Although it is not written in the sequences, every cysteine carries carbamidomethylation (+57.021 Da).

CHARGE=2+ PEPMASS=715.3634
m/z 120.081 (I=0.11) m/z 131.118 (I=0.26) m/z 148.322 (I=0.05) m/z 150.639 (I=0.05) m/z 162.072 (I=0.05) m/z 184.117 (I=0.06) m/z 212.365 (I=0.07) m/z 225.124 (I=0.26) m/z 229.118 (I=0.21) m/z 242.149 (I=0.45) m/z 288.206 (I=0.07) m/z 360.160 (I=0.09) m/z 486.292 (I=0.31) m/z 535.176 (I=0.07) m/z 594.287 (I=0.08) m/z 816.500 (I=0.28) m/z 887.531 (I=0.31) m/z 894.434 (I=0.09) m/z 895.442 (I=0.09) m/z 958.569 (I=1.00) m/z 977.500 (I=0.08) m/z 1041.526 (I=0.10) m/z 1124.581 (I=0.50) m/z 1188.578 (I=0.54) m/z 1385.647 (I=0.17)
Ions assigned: 486.29 is y4 | 894.43 is y7 +FM(ox)N | 1041.53 is y8 +F | 1188.58 is y9 +F | 242.15 is b2 +LQ | 1124.58 is y9-CH4SO | 225.12 is b2-NH3 | 120.08 is F immonium | 895.44 is y7 iso1
Match: LQFFFM(ox)NPIEK
Conf.: 90%
Lower-ranked matches: nothing close
Precursor error: +0.8 ppm; Share of listed intensity explained: 46%; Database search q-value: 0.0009; Observed mass: 1428.712 Da; Order not fixed by the main ion series: L1-Q2, F5-N7, P8-K11

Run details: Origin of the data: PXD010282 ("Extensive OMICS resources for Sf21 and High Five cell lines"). Species listed for the study: Spodoptera frugiperda and Trichoplusia ni. Conditions of this sample: strain: High Five; material: cells; extract: tryptic peptides, high pH reversed-phase prefractionated; method: MaxQuant Andromeda peak list, HCD FTMS. The protease used was trypsin. Processing: isotope clusters collapsed and converted to charge 1; other peaks left as measured.